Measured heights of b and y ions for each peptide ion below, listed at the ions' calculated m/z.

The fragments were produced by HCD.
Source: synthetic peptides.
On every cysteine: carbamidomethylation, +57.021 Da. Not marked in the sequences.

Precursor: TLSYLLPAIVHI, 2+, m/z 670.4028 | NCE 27
215.139   33 <b2+>
269.161   15 <y2+>
302.171   12 <b3+>
325.205   3 <y6++>
368.229   6 <y3+>
465.234   6 <b4+>
481.313   2 <y4+>
552.350   2 <y5+>
563.337   1 <y10++>
578.318   13 <b5+>
649.403   100 <y6+>
691.403   7 <b6+>
762.487   48 <y7+>
875.571   32 <y8+>
1038.635   19 <y9+>
1125.667   62 <y10+>

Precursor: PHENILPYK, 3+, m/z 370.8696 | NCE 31
147.113   33 <y1+>
204.118   9 <y3++>
235.119   53 <b2+>
239.606   5 <b4++>
310.176   55 <y2+>
364.162   18 <b3+>
407.229   100 <y3+>
478.204   84 <b4+>
520.313   10 <y4+>
591.289   62 <b5+>

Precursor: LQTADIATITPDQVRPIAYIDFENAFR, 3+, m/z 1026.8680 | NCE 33
175.119   14 <y1+>
242.150   72 <b2+>
322.187   2 <y2+>
343.198   24 <b3+>
393.224   3 <y3+>
414.235   5 <b4+>
507.267   14 <y4+>
529.262   22 <b5+>
642.346   6 <b6+>
713.383   3 <b7+>
783.378   48 <y6+>
806.418   5 <y13++>
814.430   2 <b8+>
855.952   3 <y14++>
898.405   4 <y7+>
919.981   38 <y15++>
977.495   4 <y16++>
1011.489   2 <y8+>
1026.021   41 <y17++>
1076.545   52 <y18++>
1133.087   33 <y19++>
1183.611   65 <y20++>
1219.129   100 <y21++>
1245.590   2 <y10+>
1275.671   35 <y22++>
1333.185   28 <y23++>
1368.701   25 <b13+>
1368.703   25 <y24++>
1419.227   41 <y25++>
1455.727   11 <y12+>

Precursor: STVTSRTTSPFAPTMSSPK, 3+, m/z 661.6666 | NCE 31
147.113   28 <y1+>
189.087   23 <b2+>
244.166   26 <y2+>
331.198   8 <y3+>
374.189   48 <y7++>
409.707   8 <y8++>
418.230   6 <y4+>
461.235   5 <b9++>
509.762   6 <b10++>
531.768   16 <y10++>
549.270   11 <y5+>
575.284   5 <y11++>
632.336   10 <b6+>
650.318   22 <y6+>
733.384   10 <b7+>
747.371   100 <y7+>
797.898   15 <y15++>
818.408   38 <y8+>
826.901   5 <b16++>
834.432   13 <b8+>
848.422   54 <y16++>
870.417   4 <b17++>
897.956   46 <y17++>
921.464   24 <b9+>
965.476   17 <y9+>
1062.529   9 <y10+>
1165.585   8 <b11+>
1236.622   14 <b12+>

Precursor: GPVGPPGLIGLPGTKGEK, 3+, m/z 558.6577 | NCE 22
147.113   5 <y1+>
155.081   26 <b2+>
254.150   27 <b3+>
311.171   16 <b4+>
333.177   3 <y3+>
358.701   39 <y7++>
408.224   3 <b5+>
443.753   3 <y9++>
500.295   6 <y10++>
562.298   7 <b7+>
633.874   5 <y13++>
675.382   20 <b8+>
682.401   66 <y14++>
710.912   100 <y15++>
716.394   49 <y7+>
760.446   40 <y16++>
788.466   5 <b9+>
845.488   28 <b10+>
886.499   14 <y9+>
958.572   10 <b11+>

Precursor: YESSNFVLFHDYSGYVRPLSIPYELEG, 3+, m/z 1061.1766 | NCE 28
205.082   30 <y2+>
293.113   72 <b2+>
318.166   21 <y3+>
707.325   58 <y6+>
728.289   13 <b6+>
820.409   9 <y7+>
827.357   12 <b7+>
940.441   13 <b8+>
979.481   10 <y17++>
1032.976   30 <b17++>
1117.578   12 <y10+>
1138.045   9 <b19++>
1181.561   59 <b20++>
1238.103   100 <b21++>
1286.629   40 <b22++>
1339.595   14 <b11+>
1368.161   29 <b23++>
1432.682   91 <b24++>
1489.224   19 <b25++>

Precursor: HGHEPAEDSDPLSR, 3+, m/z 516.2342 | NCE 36
166.577   1 <b3++>
175.119   7 <y1+>
195.088   9 <b2+>
231.098   6 <b4++>
236.648   10 <y4++>
262.151   6 <y2+>
279.625   54 <b5++>
294.161   1 <y5++>
315.143   18 <b6++>
332.147   9 <b3+>
375.235   7 <y3+>
379.664   6 <b7++>
437.178   7 <b8++>
461.189   34 <b4+>
472.288   100 <y4+>
480.694   1 <b9++>
538.207   2 <b10++>
543.757   1 <y10++>
558.242   1 <b5+>
587.315   5 <y5+>
629.279   7 <b6+>
674.347   12 <y6+>
758.322   2 <b7+>
789.374   14 <y7+>
873.349   1 <b8+>
918.416   10 <y8+>
960.381   1 <b9+>
989.453   6 <y9+>
1075.408   1 <b10+>
1086.506   1 <y10+>

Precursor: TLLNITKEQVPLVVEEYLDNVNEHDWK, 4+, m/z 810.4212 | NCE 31
147.113   14 <y1+>
215.139   100 <b2+>
328.223   16 <b3+>
333.192   56 <y2+>
414.685   2 <y6++>
442.266   25 <b4+>
448.219   16 <y3+>
457.271   6 <b8++>
464.220   1 <y7++>
555.350   17 <b5+>
570.835   8 <b10++>
578.755   6 <y9++>
585.278   18 <y4+>
619.361   6 <b11++>
635.297   7 <y10++>
656.398   5 <b6+>
675.903   4 <b12++>
700.341   34 <y17+++>
714.321   8 <y5+>
716.828   11 <y11++>
733.364   4 <y18+++>
781.350   13 <y12++>
784.493   3 <b7+>
828.363   32 <y6+>
845.871   15 <y13++>
861.762   2 <y21+++>
895.405   30 <y14++>
913.535   9 <b8+>
944.939   24 <y15++>
971.154   6 <y24+++>
1001.481   8 <y16++>
1008.849   6 <y25+++>
1041.594   26 <b9+>
1050.008   57 <y17++>
1140.662   23 <b10+>
1156.502   29 <y9+>
1228.092   3 <y20++>
1269.586   21 <y10+>
1350.799   3 <b12+>
1432.649   13 <y11+>
1561.692   8 <y12+>
1690.734   8 <y13+>
1789.803   6 <y14+>

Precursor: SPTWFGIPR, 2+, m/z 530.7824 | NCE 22
175.119   2 <y1+>
185.092   22 <b2+>
272.172   40 <y2+>
286.140   16 <b3+>
385.256   7 <y3+>
388.216   3 <y6++>
438.740   27 <y7++>
442.277   58 <y4+>
472.219   22 <b4+>
487.266   38 <y8++>
589.346   100 <y5+>
619.287   20 <b5+>
676.309   5 <b6+>
775.425   42 <y6+>
789.393   17 <b7+>
876.473   33 <y7+>
886.446   2 <b8+>
973.525   1 <y8+>

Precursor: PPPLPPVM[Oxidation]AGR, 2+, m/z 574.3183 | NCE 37
175.119   7 <y1+>
195.113   31 <b2+>
292.166   1 <b3+>
303.178   1 <y3+>
323.671   8 <y6++>
372.197   100 <y7++>
405.250   18 <b4+>
450.213   2 <y4+>
477.266   6 <y9++>
525.792   45 <y10++>
646.334   23 <y6+>
743.387   71 <y7+>
856.471   9 <y8+>
953.524   40 <y9+>
1050.576   4 <y10+>

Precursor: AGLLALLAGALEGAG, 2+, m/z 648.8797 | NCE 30
129.066   43 <b2+>
147.076   41 <y2+>
204.098   27 <y3+>
242.150   60 <b3+>
333.140   23 <y4+>
355.234   37 <b4+>
426.271   100 <b5+>
446.225   17 <y5+>
539.355   82 <b6+>
574.283   9 <y7+>
645.320   17 <y8+>
652.439   33 <b7+>
723.476   24 <b8+>
758.404   15 <y9+>
780.498   27 <b9+>
851.535   57 <b10+>
871.488   6 <y10+>
964.619   17 <b11+>
1093.662   7 <b12+>
1150.683   10 <b13+>